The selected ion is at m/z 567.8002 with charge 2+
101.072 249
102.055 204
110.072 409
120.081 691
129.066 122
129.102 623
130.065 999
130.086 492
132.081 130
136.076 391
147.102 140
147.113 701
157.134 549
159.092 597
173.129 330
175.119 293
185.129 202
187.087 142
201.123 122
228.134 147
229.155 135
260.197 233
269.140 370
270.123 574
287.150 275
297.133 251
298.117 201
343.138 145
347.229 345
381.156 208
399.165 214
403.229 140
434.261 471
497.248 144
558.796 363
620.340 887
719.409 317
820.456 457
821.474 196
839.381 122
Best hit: QWTVWSSLK, 0.99
PTMs: none; Molecular formula: C54H79N13O14; Calculated monoisotopic mass: 1133.5869 Da; Backbone bonds with an ion: 7 of 8; Measured neutral mass: 1133.586 Da; Stretches of unproven order: Q1-W2
Peak identities: 147.113 (y1+), 260.197 (y2+), 347.229 (y3+), 434.261 (y4+), 620.340 (y5+), 719.409 (y6+), 820.456 (y7+), 129.102 (y1-H2O+), 130.086 (y1-NH3+), 297.133 (b2-H2O+), 298.117 (b2-NH3+), 399.165 (b3-NH3+), 497.248 (b4-H2O+), 101.072 (a1+), 287.150 (a2+), 558.796 (p-H2O++), 173.129 (TV-CO internal), 201.123 (TV internal), 159.092 (immonium W)

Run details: The sample under study is from Chlamydomonas reinhardtii. Experimental condition: strain: 21gr (CC-1690, mt+); genotype: wild type; material: cilia. Protease for the digest: trypsin. Recorded with HCD fragmentation (instrument: Q Exactive HF).